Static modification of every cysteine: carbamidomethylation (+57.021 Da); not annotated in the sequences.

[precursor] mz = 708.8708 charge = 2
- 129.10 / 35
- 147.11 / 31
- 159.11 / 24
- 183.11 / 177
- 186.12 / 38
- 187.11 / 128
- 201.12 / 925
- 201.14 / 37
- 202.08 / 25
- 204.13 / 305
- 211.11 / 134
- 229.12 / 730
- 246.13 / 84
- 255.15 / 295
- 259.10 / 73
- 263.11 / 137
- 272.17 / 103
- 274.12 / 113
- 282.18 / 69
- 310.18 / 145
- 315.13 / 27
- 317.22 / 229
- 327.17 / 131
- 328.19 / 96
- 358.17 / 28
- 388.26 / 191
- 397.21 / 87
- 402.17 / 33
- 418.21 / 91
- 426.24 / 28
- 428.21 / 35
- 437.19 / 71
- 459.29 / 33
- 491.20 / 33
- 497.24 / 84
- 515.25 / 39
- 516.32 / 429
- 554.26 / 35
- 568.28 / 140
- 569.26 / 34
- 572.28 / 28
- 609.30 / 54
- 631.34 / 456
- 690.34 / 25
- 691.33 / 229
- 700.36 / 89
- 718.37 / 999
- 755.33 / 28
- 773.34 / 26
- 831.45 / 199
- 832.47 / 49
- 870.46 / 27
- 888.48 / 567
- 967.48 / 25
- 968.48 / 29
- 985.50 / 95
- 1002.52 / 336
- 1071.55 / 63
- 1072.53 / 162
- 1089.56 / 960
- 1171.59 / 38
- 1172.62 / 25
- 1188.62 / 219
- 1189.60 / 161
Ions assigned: 147.11 (y1), 204.13 (y2), 317.22 (y3), 388.26 (y4), 459.29 (y5), 516.32 (y6), 631.34 (y7), 718.37 (y8), 831.45 (y9), 888.48 (y10), 1002.52 (y11), 1089.56 (y12), 1188.62 (y13), 229.12 (b2), 328.19 (b3), 129.10 (y1-18), 186.12 (y2-18), 187.11 (y2-17), 985.50 (y11-17), 1071.55 (y12-18), 1072.53 (y12-17), 1171.59 (y13-17), 211.11 (b2-18), 310.18 (b3-18), 397.21 (b4-18), 568.28 (b6-18), 569.26 (b6-17), 201.12 (a2), 700.36 (precursor-17(2+)), 202.08 (int(SN)), 259.10 (int(SNG)), 315.13 (int(N(deam)GAA))
Call: EVVSNGLSN(deam)GAALGK [0.99]
PTMs: deamidation on N9
Precursor error: +1.0 ppm
Explained intensity: 77%
Cleavages seen: 13 of 14
Protein match: Microtubule-associated protein 1A-like (LOC113508695, A0A7E5X2Y6)
Order not shown by the fragments: E1-V2

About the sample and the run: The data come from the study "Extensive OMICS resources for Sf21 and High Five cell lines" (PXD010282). Species in the dataset: Spodoptera frugiperda and Trichoplusia ni. Conditions of this sample: strain: High Five; material: cells; extract: tryptic peptides, high pH reversed-phase prefractionated; method: MaxQuant Andromeda peak list, HCD FTMS. Protein digestion was performed with trypsin. Multiply charged fragments may be listed at their singly charged m/z, since the data were charge-deconvoluted.